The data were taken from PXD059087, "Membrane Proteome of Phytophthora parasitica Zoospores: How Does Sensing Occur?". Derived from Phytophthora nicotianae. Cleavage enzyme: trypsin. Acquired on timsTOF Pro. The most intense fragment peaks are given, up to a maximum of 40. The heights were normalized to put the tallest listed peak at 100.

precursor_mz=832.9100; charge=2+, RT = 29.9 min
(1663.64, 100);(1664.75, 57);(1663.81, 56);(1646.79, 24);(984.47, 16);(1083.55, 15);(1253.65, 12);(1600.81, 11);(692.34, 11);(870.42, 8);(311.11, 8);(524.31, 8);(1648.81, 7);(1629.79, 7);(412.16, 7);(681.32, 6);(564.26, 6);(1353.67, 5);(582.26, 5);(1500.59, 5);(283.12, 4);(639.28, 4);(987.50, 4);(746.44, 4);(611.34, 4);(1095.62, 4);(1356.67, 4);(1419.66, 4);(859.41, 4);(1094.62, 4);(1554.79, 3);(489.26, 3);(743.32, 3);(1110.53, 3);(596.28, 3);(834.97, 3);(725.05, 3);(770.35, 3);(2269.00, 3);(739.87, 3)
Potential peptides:
- M[+15.9949]YTGLVNC[+57.0215]VSTIYK (very high, 99%)
Elemental formula: C73H117N17O23S2 | Explained intensity: 21% | Bonds covered: 7 of 13 | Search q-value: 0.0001 | Measured neutral mass: 1663.805 Da | Residues whose order the peaks leave open: M1-Y2, G4-L5, C8-V9, T11-K14
Annotated peaks: 524.31: y(4); 611.34: y(5); 870.42: y(7); 984.47: y(8); 1083.55: y(9); 1253.65: y(11); 311.11: b(2); 412.16: b(3); 582.26: b(5); 681.32: b(6); 564.26: b(5)-H2O